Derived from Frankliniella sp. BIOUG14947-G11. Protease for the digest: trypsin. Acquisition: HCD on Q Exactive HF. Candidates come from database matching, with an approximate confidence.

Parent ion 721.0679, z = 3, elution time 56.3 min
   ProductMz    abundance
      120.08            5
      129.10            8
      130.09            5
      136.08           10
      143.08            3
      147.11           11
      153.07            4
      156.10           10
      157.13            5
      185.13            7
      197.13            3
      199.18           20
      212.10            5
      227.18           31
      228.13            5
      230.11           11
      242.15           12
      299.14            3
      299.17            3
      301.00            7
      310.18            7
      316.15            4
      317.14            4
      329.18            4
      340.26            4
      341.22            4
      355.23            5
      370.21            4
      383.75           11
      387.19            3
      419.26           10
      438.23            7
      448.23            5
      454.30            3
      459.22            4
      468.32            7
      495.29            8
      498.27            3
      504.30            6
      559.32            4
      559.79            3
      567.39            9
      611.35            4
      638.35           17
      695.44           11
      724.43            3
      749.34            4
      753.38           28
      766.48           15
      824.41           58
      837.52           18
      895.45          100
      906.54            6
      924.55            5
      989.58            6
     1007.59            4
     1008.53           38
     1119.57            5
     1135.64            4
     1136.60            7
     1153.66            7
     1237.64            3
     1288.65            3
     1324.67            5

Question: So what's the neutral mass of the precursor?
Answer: Neutral mass: 2160.182 Da; formula: (m/z − 1.00728) × 3.

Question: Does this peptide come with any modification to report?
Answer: Yes. To be listed: lactylation on K16.

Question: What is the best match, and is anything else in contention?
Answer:
- LLLQVQAASTQIAADK(lac)QYK, 0.90

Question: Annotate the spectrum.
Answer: 129.10 y1-H2O, 130.09 y1-NH3, 136.08 immonium Y, 143.08 AA internal, 147.11 y1, 157.13 IA-CO internal, 185.13 IA internal, 199.18 a2, 212.10 TQ-H2O internal, 227.18 b2, 228.13 QV internal, 230.11 TQ internal, 242.15 LQ internal, 299.14 STQ-H2O internal, 299.17 VQA internal, 310.18 y2, 316.15 DK(lac) internal, 317.14 STQ internal, 329.18 K(lac)Q internal, 340.26 b3, 341.22 LQV internal, 355.23 LLQ internal, 370.21 VQAA internal, 387.19 ADK(lac) internal, 438.23 y3, 448.23 y7²⁺, 454.30 LLQV internal, 468.32 b4, 559.79 y9-H2O²⁺, 567.39 b5, 638.35 y4, 695.44 b6, 753.38 y5, 766.48 b7, 824.41 y6, 837.52 b8, 895.45 y7, 906.54 b9-H2O, 924.55 b9, 1007.59 b10-H2O, 1008.53 y8, 1119.57 y9-NH3, 1135.64 b11-H2O, 1136.60 y9, 1153.66 b11, 1237.64 y10, 1324.67 y11

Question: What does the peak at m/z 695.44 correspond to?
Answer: m/z: 695.44 | Ion: b6 | Description: the first 6 residues (LLLQVQ), charge 1+

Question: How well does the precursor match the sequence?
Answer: The expected m/z is 721.0670, making the error +1.3 ppm.